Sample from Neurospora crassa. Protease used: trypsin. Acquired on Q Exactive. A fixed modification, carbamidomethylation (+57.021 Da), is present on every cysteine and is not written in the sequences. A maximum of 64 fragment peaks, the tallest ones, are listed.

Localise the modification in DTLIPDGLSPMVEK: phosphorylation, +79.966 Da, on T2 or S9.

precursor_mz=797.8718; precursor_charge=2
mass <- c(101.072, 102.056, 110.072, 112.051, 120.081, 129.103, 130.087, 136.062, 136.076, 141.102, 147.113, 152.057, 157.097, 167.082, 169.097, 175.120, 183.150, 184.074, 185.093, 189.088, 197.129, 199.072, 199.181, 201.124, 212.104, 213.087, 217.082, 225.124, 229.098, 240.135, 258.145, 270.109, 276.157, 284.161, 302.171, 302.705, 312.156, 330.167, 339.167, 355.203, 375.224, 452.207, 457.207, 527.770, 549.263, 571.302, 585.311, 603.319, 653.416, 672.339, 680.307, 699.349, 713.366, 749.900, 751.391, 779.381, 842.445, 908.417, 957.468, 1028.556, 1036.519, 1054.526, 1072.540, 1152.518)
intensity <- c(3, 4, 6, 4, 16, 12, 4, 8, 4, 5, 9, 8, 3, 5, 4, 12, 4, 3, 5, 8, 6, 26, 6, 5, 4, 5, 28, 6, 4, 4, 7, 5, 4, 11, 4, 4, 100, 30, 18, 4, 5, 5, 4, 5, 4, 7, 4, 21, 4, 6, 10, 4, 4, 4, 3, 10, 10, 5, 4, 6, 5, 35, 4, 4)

Placement on S9 fits b2+ at 217.082, b3+ at 330.167 and y10+ at 1152.518; placement on T2 does not. The residue carrying it is S9: DTLIPDGLS(ph)PMVEK.

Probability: 99%
Identified fragments:
* 312.16 = b3-H2O+
* 1054.53 = y10-H3PO4+
* 330.17 = b3+
* 217.08 = b2+
* 199.07 = b2-H2O+
* 603.32 = y5+
* 129.10 = y1-H2O+
* 842.45 = y8-H3PO4+
* 147.11 = y1+
* 189.09 = a2+
* 258.15 = y2-H2O+
* 672.34 = y6-H3PO4+
* 270.11 = internal PDG
* 213.09 = internal PD
* 375.22 = y3+
* 185.09 = internal PD-CO
* 527.77 = y10-H3PO4++
* 957.47 = y9-H3PO4+
* 130.09 = y1-NH3+
* 276.16 = y2+
* 302.17 = a3+
* 1152.52 = y10+
* 102.06 = E immonium
* 585.31 = y5-H2O+